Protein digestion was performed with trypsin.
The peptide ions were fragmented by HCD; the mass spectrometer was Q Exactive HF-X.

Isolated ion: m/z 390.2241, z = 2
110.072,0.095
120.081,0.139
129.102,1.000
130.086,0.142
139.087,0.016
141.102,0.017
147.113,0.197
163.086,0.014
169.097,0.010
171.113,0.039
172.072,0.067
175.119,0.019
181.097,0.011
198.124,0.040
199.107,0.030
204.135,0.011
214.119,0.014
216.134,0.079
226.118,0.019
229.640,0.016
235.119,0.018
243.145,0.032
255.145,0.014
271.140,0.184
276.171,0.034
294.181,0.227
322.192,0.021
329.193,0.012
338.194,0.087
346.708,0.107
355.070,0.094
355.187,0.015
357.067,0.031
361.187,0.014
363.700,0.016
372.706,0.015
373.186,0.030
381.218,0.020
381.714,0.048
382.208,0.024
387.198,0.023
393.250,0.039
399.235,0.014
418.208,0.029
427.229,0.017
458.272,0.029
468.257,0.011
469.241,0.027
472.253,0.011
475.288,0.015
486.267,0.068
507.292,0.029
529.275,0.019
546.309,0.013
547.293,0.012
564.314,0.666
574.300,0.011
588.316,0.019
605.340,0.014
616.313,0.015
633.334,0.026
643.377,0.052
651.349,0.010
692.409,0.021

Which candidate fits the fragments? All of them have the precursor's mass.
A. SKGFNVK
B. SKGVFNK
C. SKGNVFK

Answer: C (SKGNVFK).

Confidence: firm
Peaks accounted for: imm. F 120.08, y1-H2O 129.10, y1-NH3 130.09, y1 147.11, GN internal 172.07, b2-H2O 198.12, b2-NH3 199.11, NV internal 214.12, b2 216.13, b3-H2O 255.15, GNV internal 271.14, y2-H2O 276.17, y2 294.18, y6-NH3 2+ 338.19, y6 2+ 346.71, NVF internal 361.19, prec-H2O 2+ 381.22, prec-NH3 2+ 381.71, b4 387.20, y3 393.25, KGNV internal 399.24, GNVF internal 418.21, a5 458.27, b5-H2O 468.26, b5-NH3 469.24, b5 486.27, y4 507.29, y5 564.31, a6 605.34, b6-NH3 616.31, b6 633.33, y6 692.41